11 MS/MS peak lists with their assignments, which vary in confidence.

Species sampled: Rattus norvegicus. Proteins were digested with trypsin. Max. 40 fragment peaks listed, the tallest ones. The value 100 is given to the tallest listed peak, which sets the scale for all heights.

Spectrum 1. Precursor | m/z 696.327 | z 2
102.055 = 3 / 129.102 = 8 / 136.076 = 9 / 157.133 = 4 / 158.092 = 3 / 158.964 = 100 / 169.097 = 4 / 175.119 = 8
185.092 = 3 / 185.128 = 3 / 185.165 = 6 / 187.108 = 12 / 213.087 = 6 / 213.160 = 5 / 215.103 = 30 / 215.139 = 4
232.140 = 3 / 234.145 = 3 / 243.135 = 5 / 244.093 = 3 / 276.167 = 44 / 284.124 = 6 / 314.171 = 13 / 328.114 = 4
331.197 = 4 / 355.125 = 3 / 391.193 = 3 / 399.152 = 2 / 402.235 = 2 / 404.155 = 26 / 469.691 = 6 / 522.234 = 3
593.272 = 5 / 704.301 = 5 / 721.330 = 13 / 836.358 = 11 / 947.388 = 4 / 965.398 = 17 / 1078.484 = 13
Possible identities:
1) VDVLEN(+0.98)QAMDTR, probability 98%
What each peak is: 175.119: y1, 276.167: y2, 391.193: y3, 522.234: y4, 593.272: y5, 721.330: y6, 836.358: y7, 965.398: y8, 1078.484: y9, 215.103: b2, 314.171: b3, 158.092: y1-NH3, 704.301: y6-NH3, 947.388: y8-H2O, 187.108: a2, 185.165: int. VL-CO, 213.160: int. VL, 215.139: int. LE-CO, 243.135: int. LE, 244.093: int. N(+0.98)Q, 102.055: imm(E)

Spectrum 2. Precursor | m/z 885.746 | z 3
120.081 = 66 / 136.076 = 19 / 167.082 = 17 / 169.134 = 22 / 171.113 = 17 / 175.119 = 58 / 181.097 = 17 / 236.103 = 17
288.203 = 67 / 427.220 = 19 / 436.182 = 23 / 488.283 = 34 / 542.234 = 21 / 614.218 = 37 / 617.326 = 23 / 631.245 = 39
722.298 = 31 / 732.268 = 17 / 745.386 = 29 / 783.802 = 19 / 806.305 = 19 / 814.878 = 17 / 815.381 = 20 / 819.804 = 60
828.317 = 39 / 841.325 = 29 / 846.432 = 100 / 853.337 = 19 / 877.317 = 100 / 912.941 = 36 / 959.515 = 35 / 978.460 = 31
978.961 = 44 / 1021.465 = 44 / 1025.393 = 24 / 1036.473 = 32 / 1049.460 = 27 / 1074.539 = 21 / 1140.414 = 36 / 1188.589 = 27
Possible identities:
1) ESGPTLDMPVPSSFNDITQEAELR with a sodium ion in place of a proton (+21.982 Da) (unlocalised), probability 90%
What each peak is: 175.119: y1, 288.203: y2, 488.283: y4, 617.326: y5, 745.386: y6, 846.432: y7, 959.515: y8, 1074.539: y9, 1188.589: y10, 722.298: b7, 853.337: b8, 1049.460: b10, 1021.465: a10, 436.182: int. SSFN, 120.081: imm(F)

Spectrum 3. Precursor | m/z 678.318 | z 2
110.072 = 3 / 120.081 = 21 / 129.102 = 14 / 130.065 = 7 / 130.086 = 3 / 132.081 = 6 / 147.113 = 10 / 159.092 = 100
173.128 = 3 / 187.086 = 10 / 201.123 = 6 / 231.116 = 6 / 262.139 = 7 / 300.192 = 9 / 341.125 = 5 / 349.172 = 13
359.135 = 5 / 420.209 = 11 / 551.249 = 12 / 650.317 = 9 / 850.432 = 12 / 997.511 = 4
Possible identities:
1) GDWFSIVMASDK, probability 99%
What each peak is: 147.113: y1, 262.139: y2, 349.172: y3, 420.209: y4, 551.249: y5, 650.317: y6, 850.432: y8, 359.135: b3, 129.102: y1-H2O, 130.086: y1-NH3, 341.125: b3-H2O, 173.128: int. SI-CO, 201.123: int. SI, 231.116: int. VM, 300.192: int. SIV, 120.081: imm(F), 159.092: imm(W)

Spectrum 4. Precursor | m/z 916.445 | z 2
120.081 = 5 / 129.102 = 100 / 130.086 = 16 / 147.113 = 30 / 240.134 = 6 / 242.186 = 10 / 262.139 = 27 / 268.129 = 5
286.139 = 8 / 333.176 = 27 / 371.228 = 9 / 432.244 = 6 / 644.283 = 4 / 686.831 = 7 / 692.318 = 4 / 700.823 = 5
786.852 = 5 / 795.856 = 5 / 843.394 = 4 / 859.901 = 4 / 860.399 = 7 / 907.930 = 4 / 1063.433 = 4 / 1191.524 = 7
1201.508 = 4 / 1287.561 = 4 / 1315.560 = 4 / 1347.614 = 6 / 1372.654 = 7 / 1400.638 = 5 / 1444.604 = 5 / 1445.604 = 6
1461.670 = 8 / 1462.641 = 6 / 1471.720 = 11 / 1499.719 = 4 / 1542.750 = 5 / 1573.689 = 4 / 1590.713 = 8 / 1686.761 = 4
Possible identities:
1) IKENGVC(+57.02)TEFSLVADK with a sodium ion in place of a proton (+21.982 Da) (unlocalised), probability 90%
What each peak is: 147.113: y1, 262.139: y2, 333.176: y3, 432.244: y4, 1191.524: y10, 1347.614: y12, 1461.670: y13, 1590.713: y14, 795.856: y14 2+, 859.901: y15 2+, 242.186: b2, 371.228: b3, 1287.561: b11, 644.283: b11 2+, 1400.638: b12, 700.823: b12 2+, 1499.719: b13, 843.394: b15 2+, 129.102: y1-H2O, 130.086: y1-NH3, 1573.689: y14-NH3, 786.852: y14-H2O 2+, 692.318: b12-NH3 2+, 1372.654: a12, 1471.720: a13, 907.930: parent-NH3 2+, 286.139: int. VAD, 120.081: imm(F), 860.399: y15 2+ M+1

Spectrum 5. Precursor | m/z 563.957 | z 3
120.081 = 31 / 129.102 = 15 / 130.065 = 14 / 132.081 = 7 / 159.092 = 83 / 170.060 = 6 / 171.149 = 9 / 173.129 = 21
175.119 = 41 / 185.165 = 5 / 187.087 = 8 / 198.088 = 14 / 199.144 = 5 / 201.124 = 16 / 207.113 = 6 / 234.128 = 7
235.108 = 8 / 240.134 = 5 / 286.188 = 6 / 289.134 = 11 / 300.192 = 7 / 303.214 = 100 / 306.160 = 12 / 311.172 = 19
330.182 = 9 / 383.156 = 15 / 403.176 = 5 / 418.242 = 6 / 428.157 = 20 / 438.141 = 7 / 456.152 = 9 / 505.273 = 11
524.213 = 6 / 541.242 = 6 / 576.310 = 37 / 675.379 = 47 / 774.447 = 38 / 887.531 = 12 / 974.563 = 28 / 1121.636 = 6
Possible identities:
1) LN(-17.03)GDWFSIVVASDKR, probability 70%
2) another sequence or form, probability 30%
What each peak is: 175.119: y1, 303.214: y2, 418.242: y3, 505.273: y4, 576.310: y5, 675.379: y6, 774.447: y7, 887.531: y8, 974.563: y9, 1121.636: y10, 383.156: b4, 286.188: y2-NH3, 240.134: a3, 171.149: int. VV-CO, 173.129: int. SI-CO, 199.144: int. VV, 201.124: int. SI, 207.113: int. FS-CO, 235.108: int. FS, 300.192: int. SIV, 456.152: int. N(-17.03)GDW, 120.081: imm(F), 159.092: imm(W)

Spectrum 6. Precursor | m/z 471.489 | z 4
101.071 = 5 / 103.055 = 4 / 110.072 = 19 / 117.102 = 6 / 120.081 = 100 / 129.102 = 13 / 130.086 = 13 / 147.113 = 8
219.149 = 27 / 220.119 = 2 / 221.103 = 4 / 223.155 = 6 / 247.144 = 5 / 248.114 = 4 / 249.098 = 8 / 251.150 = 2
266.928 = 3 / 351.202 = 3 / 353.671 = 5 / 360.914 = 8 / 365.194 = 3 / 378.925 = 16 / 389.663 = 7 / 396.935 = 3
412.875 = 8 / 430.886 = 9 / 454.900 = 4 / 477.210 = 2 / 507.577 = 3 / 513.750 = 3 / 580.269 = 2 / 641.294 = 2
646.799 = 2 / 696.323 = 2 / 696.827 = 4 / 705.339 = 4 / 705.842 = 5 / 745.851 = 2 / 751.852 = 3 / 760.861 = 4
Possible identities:
1) VFVQHIDVLENSLGFK, carrying a calcium ion in place of two protons (+37.947 Da) at an undetermined site, probability 40%
2) another sequence or form, probability 60%
What each peak is: 147.113: y1, 351.202: y3, 580.269: y10 2+, 705.339: y12 2+, 247.144: b2, 129.102: y1-H2O, 130.086: y1-NH3, 696.827: y12-NH3 2+, 760.861: y13-NH3 2+, 219.149: a2, 223.155: int. HI-CO, 251.150: int. HI, 365.194: int. VQH, 101.071: imm(Q), 110.072: imm(H), 120.081: imm(F), 705.842: y12 2+ M+1

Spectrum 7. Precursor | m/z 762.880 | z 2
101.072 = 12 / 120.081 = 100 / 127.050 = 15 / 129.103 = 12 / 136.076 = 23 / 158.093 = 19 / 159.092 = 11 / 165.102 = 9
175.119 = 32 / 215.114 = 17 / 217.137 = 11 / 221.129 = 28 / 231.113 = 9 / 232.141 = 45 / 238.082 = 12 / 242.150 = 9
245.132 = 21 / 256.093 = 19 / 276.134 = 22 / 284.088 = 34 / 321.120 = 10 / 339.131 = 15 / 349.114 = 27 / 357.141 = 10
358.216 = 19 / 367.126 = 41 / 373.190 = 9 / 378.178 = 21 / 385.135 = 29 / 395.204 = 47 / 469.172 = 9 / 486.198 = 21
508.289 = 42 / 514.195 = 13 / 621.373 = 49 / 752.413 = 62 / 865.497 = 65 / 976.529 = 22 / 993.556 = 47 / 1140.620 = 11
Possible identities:
1) N(-17.03)GETFQLMLLYGR, probability 70%
2) another sequence or form, probability 30%
What each peak is: 175.119: y1, 232.141: y2, 395.204: y3, 508.289: y4, 621.373: y5, 752.413: y6, 865.497: y7, 993.556: y8, 1140.620: y9, 284.088: b3, 385.135: b4, 158.093: y1-NH3, 215.114: y2-NH3, 378.178: y3-NH3, 976.529: y8-NH3, 367.126: b4-H2O, 514.195: b5-H2O, 127.050: a2, 256.093: a3, 357.141: a4, 217.137: int. LM-CO, 242.150: int. QL, 245.132: int. LM, 276.134: int. FQ, 358.216: int. LML, 373.190: int. QLM, 101.072: imm(Q), 120.081: imm(F), 136.076: imm(Y)

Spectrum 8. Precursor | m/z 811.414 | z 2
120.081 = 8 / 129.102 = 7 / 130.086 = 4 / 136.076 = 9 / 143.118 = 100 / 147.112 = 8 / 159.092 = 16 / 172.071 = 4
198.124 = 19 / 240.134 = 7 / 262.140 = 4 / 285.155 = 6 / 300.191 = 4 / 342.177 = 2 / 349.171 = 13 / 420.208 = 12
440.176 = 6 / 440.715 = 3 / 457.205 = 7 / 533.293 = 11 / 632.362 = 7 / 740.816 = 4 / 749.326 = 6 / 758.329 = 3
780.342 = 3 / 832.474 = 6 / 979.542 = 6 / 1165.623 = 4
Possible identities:
1) (+57.02)-LNGDWFSIVLASDK, probability 70%
2) another sequence or form, probability 30%
What each peak is: 147.112: y1, 262.140: y2, 349.171: y3, 420.208: y4, 533.293: y5, 632.362: y6, 832.474: y8, 979.542: y9, 1165.623: y10, 285.155: b2, 342.177: b3, 457.205: b4, 129.102: y1-H2O, 130.086: y1-NH3, 440.176: b4-NH3, 143.118: a1, 172.071: int. NG, 300.191: int. SIV, 120.081: imm(F), 159.092: imm(W)

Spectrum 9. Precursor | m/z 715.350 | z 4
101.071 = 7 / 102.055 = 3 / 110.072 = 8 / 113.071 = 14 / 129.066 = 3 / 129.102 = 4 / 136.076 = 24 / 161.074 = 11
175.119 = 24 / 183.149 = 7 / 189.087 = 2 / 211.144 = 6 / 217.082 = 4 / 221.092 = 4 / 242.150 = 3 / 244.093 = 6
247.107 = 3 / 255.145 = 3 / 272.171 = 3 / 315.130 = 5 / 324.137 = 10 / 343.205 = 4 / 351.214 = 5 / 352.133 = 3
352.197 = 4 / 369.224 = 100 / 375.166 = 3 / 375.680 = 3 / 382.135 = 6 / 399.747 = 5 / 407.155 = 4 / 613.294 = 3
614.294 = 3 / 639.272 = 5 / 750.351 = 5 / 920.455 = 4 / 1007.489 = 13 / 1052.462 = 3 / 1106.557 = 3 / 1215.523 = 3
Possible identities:
1) (+57.02)-MYQKPIIQSEYGADAVSGLHEDPPR, probability 35%
2) another sequence or form, probability 65%
What each peak is: 175.119: y1, 272.171: y2, 369.224: y3, 613.294: y5, 750.351: y6, 375.680: y6 2+, 920.455: y8, 1007.489: y9, 1106.557: y10, 352.133: b2, 255.145: y2-NH3, 351.214: y3-H2O, 352.197: y3-NH3, 161.074: a1, 324.137: a2, 129.066: int. GA, 183.149: int. PI-CO, 189.087: int. SE-CO, 211.144: int. PI, 217.082: int. SE, 221.092: int. YG, 242.150: int. IQ, 244.093: int. GAD, 315.130: int. GADA, 382.135: int. HED, 407.155: int. YGAD, 101.071: imm(Q), 102.055: imm(E), 110.072: imm(H), 136.076: imm(Y)

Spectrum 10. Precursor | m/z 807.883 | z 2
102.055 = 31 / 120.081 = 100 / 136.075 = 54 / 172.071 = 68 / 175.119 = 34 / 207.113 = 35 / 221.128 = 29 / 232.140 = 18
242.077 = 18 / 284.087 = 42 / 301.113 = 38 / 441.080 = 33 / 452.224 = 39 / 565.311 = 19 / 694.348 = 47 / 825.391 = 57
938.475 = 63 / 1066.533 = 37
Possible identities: none found

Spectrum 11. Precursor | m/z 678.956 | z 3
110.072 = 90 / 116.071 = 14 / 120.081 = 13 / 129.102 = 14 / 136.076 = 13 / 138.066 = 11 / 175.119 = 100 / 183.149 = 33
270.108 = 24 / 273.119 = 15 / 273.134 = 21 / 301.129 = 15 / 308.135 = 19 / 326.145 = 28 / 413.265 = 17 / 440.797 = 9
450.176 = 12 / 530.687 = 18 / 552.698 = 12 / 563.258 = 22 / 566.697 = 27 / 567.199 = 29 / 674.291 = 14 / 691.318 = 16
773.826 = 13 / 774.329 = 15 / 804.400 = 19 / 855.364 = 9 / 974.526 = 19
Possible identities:
1) TSHYPYSEEVLQLC(+57.02)DR and a calcium ion in place of two protons (+37.947 Da), position not fixed by the fragments, probability 90%
What each peak is: 175.119: y1, 450.176: y3, 563.258: y4, 691.318: y5, 804.400: y6, 773.826: y12 2+, 855.364: y13 2+, 326.145: b3, 566.697: b9 2+, 273.119: y2-NH3, 674.291: y5-NH3, 308.135: b3-H2O, 273.134: int. HY-CO, 301.129: int. HY, 110.072: imm(H), 136.076: imm(Y), 567.199: b9 2+ M+1, 774.329: y12 2+ M+1